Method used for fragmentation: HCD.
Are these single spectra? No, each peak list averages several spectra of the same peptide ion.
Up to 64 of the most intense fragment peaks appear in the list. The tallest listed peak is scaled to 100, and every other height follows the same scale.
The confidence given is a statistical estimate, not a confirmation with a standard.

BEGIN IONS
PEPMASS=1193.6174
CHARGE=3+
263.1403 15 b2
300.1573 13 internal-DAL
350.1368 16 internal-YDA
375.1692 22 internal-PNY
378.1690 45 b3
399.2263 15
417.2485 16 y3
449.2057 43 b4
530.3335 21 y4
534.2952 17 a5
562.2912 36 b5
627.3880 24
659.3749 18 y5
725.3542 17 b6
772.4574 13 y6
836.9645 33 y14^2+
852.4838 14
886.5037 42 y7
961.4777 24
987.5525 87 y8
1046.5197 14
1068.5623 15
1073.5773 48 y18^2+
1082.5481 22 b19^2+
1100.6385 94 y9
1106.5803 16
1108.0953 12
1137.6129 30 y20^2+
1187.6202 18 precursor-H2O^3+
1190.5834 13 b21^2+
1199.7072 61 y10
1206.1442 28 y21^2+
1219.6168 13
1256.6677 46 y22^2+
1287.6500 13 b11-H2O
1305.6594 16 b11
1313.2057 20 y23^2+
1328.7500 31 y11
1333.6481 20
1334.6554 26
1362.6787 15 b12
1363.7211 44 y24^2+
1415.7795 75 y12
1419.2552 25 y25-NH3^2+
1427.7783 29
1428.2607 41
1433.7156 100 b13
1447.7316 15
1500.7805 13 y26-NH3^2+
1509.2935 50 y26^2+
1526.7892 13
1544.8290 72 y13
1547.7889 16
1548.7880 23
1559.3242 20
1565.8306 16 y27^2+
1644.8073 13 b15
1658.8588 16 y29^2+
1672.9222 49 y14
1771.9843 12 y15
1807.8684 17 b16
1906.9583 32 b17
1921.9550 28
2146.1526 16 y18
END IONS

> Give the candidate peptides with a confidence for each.
VYDALYQTITHGAPNYVKESEVLTNLEILER (confidence 0.99)

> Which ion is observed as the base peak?
The ion observed at m/z 1433.7156 is b13. It represents the first 13 residues (VYDALYQTITHGA), charge 1+.

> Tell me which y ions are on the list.
y3, y4, y5, y6, y7, y8, y9, y10, y11, y12, y13, y14, y15, y18, y20, y21, y22, y23, y24, y26, y27 and y29.

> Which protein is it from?
Uncharacterized oxidoreductase YhhX (yhhX, P46853), residues 301 to 331.